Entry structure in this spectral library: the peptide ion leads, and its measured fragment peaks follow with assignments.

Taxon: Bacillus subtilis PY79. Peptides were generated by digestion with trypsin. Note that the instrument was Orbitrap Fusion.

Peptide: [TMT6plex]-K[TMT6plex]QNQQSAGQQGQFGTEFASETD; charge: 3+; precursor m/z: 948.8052
101.0710 4 immonium Q
102.0551 4 immonium E
120.0808 16 immonium F
138.0551 7
141.0658 4 internal SA-H2O
159.0767 5 internal SA
176.1600 4
178.2311 38
189.0870 6
213.0874 5
217.0822 11 y2-H2O
219.1129 3 internal FA
230.1705 26 whole tag
231.1131 4
234.1088 4
248.1813 5
259.2687 100
270.1089 7
288.1353 7
297.1202 4
371.1674 6 internal QNQ
376.2768 10
399.1679 3
415.2679 3 b3²⁺
471.1879 3
491.3026 5
577.8379 4 b6-H2O²⁺
578.3489 4
587.4282 6 b1
608.3633 6
620.3473 5
657.8824 4
687.3917 5
700.9089 4
701.4006 4
715.4833 4 b2
723.4153 6
763.4067 5
765.4396 4
786.0728 4
798.9298 6 b11-NH3²⁺
829.5366 5 b3
849.4665 4
857.9749 8
905.5532 4
931.5136 4
945.5089 4
957.5915 11 b4
1085.6525 24 b5
1102.0352 4
1144.6765 7
1172.6813 25 b6
1243.7159 42 b7
1300.7439 26 b8
1317.7662 8
1428.8009 35 b9
1500.8390 8
1556.8594 34 b10
1613.8763 21 b11
1630.9030 19
1686.9302 10
1694.9045 5
1724.9154 13 b12-NH3
1741.9412 32 b12
Confidence: 90%

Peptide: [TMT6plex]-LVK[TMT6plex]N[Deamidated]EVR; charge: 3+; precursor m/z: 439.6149
110.0717 8
120.0812 2
136.0762 3
158.0929 2 y1-NH3
175.1195 10 y1
176.1602 3
188.1603 4
230.1710 28 whole tag
248.1817 7
259.2667 100
274.1884 10 y2
274.2169 2
301.2086 3
315.2606 4 a1
343.2556 5 b1
345.1986 2
376.2772 11
400.6929 2
403.2315 6 y3
411.2761 3
442.3243 3 b2
445.2166 2
473.2946 1
475.3457 3
480.7357 7
489.3618 2
518.2590 1 y4
518.3522 2
544.7832 2
545.4190 2
571.7902 2
580.8007 4
603.4159 5
648.3740 3
731.2998 2
750.4016 2
756.4799 6
772.3830 2
778.3963 2
799.5836 3 b3
802.3318 5
842.6258 1
843.3957 1
857.5255 2
885.5229 3
914.6110 21 b4
930.4272 3
930.5411 2
974.5870 3 y6
983.5543 4
984.4407 3
1000.5814 8
1001.4692 13
1002.5770 10
1003.4632 13
1015.6586 6 a5
1043.6539 11 b5
1087.6671 3
1114.7278 1
1137.6079 2
1141.6829 4
1158.7043 13
1159.5961 23
1316.8347 10 precursor
Confidence: 99%

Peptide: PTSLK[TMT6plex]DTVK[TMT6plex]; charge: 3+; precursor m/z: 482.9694
101.0710 2
116.0707 3
120.0809 6
158.0926 5
171.1130 15 a2
173.1287 3
175.1192 11
176.1599 3
181.0974 6 b2-H2O
188.1599 3
199.1080 6 b2
219.1349 2
229.1300 2
230.1706 31 whole tag
248.1812 4
259.2727 100
268.1298 7 b3-H2O
286.1404 3 b3
340.1619 2
345.1980 8
376.2767 26 y1
386.2611 4
416.2719 3
444.2668 15
473.2936 3
475.3456 16 y2
521.2843 3
558.3832 6 y3-H2O
563.3406 2
576.3939 19 y3
586.3779 3 internal LK[TMT6plex]D
591.3361 16
608.3624 4
620.3537 19
645.4623 2
659.4312 5 internal TSLK[TMT6plex]
673.4106 10 y4-H2O
691.4190 16 y4
719.3953 11
735.3814 4
774.4591 11
789.3912 2
806.4191 14
807.4171 28
873.5308 4
875.5073 2
890.5478 9
964.5440 71
1003.6365 2
1004.6357 5
1048.6857 24 y5
1073.6504 3
1090.6663 16
1161.7643 12 y6
1174.7020 3
1191.7136 16
1230.7880 3 y7-H2O
1248.7966 45 y7
1288.7277 2
1305.8181 3
1313.8285 2
1331.8334 7 y8-H2O
1349.8442 38 y8
1359.8282 3
Confidence: 99%

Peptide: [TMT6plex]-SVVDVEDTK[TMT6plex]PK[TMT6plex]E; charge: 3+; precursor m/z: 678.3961
110.0717 5
136.0761 8
158.1366 3
176.1602 6
188.1603 3
230.1710 29 whole tag
248.1817 10
257.2686 100
259.2683 67
264.0988 5
289.2084 2 a1
317.2034 8 b1
335.1363 4
376.2772 6
386.2616 3
388.2772 4 a2
416.2722 8 b2
445.2442 3
455.3197 3
459.3148 3
480.3194 2 y4²⁺
515.3412 5 b3
588.3576 3 y6²⁺
601.3076 3
602.3736 24 y3
630.3686 21 b4
671.3951 7 internal DTK[TMT6plex]P
716.4106 3 b9²⁺
729.4378 4 b5
802.5043 2
858.4804 5 b6
885.5245 2
902.5247 2
903.5513 8
968.5220 2
973.5067 14 b7
1018.5774 2
1018.6730 3
1033.5916 2
1060.6799 23 y5
1074.5555 2 b8
1091.5802 3
1147.6205 2
1175.7029 2 y6
1190.7141 6
1246.6898 6
1256.6692 2
1273.6802 2
1274.6832 3
1304.7479 3 y7
1327.7751 8
1361.7153 3
1403.8168 14 y8
1497.8811 2
1518.8490 4 y9
1617.9137 3 y10
1700.9014 2
1716.9247 2
1718.9178 6
1727.9943 2
1857.0286 10
1875.0479 48
1903.1335 3
2032.1722 47
Confidence: 99%

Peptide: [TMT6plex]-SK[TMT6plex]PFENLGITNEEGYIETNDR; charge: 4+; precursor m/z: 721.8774
102.0548 3 immonium E
110.0716 21
120.0807 10 immonium F
136.0760 18 immonium Y
159.0921 5
175.1194 8 y1
176.1601 5
213.0876 4
230.1709 32 whole tag
248.1816 7
259.2674 100
290.1470 5 y2
352.1519 5
376.2771 24
433.2989 4
451.2209 5
488.1466 5
505.2389 5 y4
505.3207 4
539.3401 3
597.2116 4
604.3547 5
634.2815 8 y5
675.3904 10
747.3660 9 y6
763.4549 4
822.4617 5
844.4769 4
862.5792 11
918.5839 3 b4
934.5046 4
941.5290 6
967.4517 9 y8
977.6051 10
1024.5175 6
1047.6279 9 b5
1092.6333 8
1096.4913 3 y9
1127.6191 3
1133.6750 4 a6
1144.6414 20 b6-NH3
1161.6642 35 b6
1190.6193 5 b17²⁺
1205.7174 8
1218.6072 8
1246.7610 8 a7
1274.7548 15 b7
1302.7670 54
1313.7545 5
1317.6847 9
1331.7777 56 b8
1388.7175 14
1439.8309 6
1444.8627 10 b9
1459.7056 3
1501.8040 5
1530.7972 5
1616.8375 56
1680.8328 10
1768.8438 5
1828.9171 8
1854.9392 3
1925.9685 9
2103.9714 5
Confidence: 99%